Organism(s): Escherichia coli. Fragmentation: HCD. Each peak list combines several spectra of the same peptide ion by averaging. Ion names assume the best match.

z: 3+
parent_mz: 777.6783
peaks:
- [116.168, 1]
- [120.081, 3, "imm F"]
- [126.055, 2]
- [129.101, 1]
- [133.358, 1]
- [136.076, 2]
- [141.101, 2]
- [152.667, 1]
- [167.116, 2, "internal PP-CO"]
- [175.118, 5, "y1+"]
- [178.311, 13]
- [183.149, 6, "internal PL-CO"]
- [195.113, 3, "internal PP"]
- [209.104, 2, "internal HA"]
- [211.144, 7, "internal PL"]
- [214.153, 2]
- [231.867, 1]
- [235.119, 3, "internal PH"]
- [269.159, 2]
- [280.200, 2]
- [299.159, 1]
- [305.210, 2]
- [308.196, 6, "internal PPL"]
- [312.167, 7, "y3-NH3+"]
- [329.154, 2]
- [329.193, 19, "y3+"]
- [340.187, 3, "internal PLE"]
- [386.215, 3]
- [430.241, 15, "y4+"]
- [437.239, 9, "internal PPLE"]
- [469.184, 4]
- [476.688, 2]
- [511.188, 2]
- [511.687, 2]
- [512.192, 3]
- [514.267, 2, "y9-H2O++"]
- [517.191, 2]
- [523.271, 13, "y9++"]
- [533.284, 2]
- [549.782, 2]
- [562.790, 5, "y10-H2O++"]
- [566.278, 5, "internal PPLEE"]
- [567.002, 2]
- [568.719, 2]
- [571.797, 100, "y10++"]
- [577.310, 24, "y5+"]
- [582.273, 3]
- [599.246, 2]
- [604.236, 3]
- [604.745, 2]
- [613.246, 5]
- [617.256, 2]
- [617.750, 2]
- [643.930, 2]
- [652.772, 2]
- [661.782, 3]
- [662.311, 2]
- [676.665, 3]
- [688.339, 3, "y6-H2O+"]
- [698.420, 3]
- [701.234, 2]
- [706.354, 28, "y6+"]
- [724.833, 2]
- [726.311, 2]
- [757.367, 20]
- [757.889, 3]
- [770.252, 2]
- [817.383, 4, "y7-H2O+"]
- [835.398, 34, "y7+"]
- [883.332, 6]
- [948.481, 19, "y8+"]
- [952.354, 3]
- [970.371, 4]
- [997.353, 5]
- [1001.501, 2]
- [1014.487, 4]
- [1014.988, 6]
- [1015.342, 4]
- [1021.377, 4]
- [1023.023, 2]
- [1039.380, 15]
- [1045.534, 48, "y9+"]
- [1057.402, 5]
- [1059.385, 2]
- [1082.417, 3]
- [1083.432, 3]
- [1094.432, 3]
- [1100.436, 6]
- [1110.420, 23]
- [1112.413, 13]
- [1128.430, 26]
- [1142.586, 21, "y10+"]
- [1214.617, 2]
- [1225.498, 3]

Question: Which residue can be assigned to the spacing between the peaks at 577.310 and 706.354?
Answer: Observed difference: 129.044. Matching residue: glutamate (E). Residue mass: 129.043.

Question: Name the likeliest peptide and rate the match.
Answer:
#1 C[+57.0215]PHAM[+15.9949]DICSSAPPLEEFTPGR [fairly high, 95%]